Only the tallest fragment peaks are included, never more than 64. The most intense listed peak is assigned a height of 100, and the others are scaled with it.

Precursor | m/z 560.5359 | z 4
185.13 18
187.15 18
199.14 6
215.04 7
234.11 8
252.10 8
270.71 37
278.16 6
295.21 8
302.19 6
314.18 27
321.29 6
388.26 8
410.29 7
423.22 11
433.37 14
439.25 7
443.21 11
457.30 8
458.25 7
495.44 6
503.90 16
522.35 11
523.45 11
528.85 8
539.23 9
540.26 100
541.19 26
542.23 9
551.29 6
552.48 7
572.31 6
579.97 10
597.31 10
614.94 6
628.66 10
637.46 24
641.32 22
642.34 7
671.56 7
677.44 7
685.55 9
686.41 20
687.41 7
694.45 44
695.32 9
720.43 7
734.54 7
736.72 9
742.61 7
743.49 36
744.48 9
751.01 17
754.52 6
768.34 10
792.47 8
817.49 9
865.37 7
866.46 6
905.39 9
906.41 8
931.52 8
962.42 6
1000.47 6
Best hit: K(+8.01)DK(+8.01)S(+79.97)PVR(+10.01)EPIDNLTPEER(+10.01) [99%]
Formula: C66[13C]24H152N15[15N]12O35P | Monoisotopic mass: 2238.1131 Da | Precursor mass error: +0.6 ppm | Intensity explained: 60% | Source protein: RNA-binding protein 39 (RBM39, Q14498) | Taxon: Homo sapiens | Order not shown by the fragments: K1-D2, S4-E8, I10-D11
Peak identities:
185.13  y1
314.18  y2
443.21  y3
540.26  y4
270.71  y4++
641.32  y5
321.29  y5++
754.52  y6
597.31  y10++
252.10  b2
388.26  b3
572.31  b9++
686.41  b11++
743.49  b12++
522.35  y4-H2O
234.11  b2-H2O
457.30  b4-H3PO4
410.29  b7-H3PO4++
579.97  b10-H3PO4++
637.46  b11-H3PO4++
677.44  b11-H2O++
694.45  b12-H3PO4++
751.01  b13-H3PO4++
541.19  y4 isotope
642.34  y5 isotope

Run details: Material from Homo sapiens was analysed. These spectra were measured on Orbitrap Fusion. Low-resolution MS/MS; allow 0.5 m/z on fragment masses.